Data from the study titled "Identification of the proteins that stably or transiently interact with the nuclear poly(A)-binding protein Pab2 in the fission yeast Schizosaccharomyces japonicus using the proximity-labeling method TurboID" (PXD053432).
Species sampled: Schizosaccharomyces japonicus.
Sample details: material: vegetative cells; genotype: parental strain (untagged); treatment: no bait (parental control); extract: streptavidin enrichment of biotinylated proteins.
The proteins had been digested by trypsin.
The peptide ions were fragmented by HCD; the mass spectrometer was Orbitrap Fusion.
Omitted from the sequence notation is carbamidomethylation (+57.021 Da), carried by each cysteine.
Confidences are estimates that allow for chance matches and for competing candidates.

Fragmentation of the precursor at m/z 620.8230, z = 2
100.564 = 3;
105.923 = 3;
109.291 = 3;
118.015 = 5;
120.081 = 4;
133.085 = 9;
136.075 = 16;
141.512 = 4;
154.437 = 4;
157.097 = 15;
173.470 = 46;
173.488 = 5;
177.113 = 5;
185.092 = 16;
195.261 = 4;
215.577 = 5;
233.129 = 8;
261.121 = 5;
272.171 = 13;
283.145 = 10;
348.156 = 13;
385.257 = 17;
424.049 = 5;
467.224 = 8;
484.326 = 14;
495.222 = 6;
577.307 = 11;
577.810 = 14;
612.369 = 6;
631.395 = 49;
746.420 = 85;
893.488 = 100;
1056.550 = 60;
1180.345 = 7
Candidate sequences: {"SPYFDFVLPR": "99%"}
Formula: C61H85N13O15
Precursor mass error: +2.1 ppm
Intensity explained: 75%
Bonds covered: 8 of 9
Protein match: Acetolactate synthase (ilv1, B6K5L0)
Position in protein: 124-133
Organism: Schizosaccharomyces japonicus
Neutral mass: 1239.631 Da
Matched peaks:
893.49,y7
746.42,y6
1056.55,y8
631.40,y5
385.26,y3
136.08,imm. Y
185.09,b2
157.10,a2
577.81,y9(2+) isotope
484.33,y4
272.17,y2
348.16,b3
577.31,y9(2+)
495.22,b4
120.08,imm. F